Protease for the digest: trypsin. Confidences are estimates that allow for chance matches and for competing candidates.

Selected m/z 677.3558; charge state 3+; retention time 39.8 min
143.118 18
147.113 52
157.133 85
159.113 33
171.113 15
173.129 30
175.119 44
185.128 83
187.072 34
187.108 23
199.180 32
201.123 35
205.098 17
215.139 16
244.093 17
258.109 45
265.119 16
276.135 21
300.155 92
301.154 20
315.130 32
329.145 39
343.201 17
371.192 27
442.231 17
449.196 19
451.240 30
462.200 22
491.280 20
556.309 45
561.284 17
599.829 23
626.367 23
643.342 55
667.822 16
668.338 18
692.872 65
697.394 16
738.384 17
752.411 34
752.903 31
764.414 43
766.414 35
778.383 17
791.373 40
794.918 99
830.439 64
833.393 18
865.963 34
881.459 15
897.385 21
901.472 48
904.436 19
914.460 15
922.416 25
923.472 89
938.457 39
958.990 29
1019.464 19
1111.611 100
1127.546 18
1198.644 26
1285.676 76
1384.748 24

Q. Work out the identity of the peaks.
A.
1111.611 → y11
794.918 → y16^2
300.155 → b3
923.472 → y19^2
157.133 → a2
185.128 → b2
1285.676 → y13
692.872 → y14^2
830.439 → y17^2
643.342 → y13^2
147.113 → y1
901.472 → y9
258.109 → internal ADA
556.309 → y11^2
764.414 → y8
329.145 → internal ADAA
201.123 → internal TV
766.414 → y15^2
865.963 → y18^2
187.072 → internal AD
159.113 → internal VS-28
315.130 → internal DAAG
173.129 → internal TV-28
451.240 → y9^2
958.990 → y20^2
371.192 → b4
1198.644 → y12
1384.748 → y14
599.829 → y12^2
187.108 → internal VS
276.135 → internal AGF
491.280 → y5
668.338 → b14-18^2
205.098 → internal GF
442.231 → b5
343.201 → a4
914.460 → y19-18^2

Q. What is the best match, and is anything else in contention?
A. IADAAGFVSSPIHSSVSGTVK
Match confidence: very high, 99%

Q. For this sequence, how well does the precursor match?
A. The expected m/z is 677.3566, making the error -1.2 ppm.